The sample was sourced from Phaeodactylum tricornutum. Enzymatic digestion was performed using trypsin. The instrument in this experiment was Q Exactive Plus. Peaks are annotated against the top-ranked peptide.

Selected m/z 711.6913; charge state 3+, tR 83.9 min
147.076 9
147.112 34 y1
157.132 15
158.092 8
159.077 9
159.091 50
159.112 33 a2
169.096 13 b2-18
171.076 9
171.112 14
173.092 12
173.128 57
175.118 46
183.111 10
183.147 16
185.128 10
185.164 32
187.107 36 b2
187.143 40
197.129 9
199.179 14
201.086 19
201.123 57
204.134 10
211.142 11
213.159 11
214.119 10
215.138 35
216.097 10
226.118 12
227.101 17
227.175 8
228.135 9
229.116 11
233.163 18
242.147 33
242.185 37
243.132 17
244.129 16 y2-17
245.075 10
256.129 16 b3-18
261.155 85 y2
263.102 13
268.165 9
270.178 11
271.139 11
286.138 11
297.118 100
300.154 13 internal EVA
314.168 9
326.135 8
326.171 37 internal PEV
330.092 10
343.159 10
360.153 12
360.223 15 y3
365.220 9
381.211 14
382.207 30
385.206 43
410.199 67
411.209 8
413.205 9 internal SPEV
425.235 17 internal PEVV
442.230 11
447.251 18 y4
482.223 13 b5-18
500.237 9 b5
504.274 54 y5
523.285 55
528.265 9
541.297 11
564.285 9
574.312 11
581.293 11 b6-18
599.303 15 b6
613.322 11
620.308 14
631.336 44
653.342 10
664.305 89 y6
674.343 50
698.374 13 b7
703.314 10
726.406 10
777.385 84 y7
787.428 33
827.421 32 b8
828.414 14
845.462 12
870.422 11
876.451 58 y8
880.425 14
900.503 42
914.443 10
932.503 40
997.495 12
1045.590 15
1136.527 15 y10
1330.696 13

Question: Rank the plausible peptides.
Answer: {"VSSPEVVEVAEMVLC(cam)GSVNK": "secure"}

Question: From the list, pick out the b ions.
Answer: b2, b5, b6, b7 and b8.

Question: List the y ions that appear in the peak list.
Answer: y1, y2, y3, y4, y5, y6, y7, y8 and y10.

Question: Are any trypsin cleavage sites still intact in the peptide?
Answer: No missed cleavages.

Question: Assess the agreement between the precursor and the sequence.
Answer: From the calculated m/z, 711.6904, an error of +1.3 ppm follows.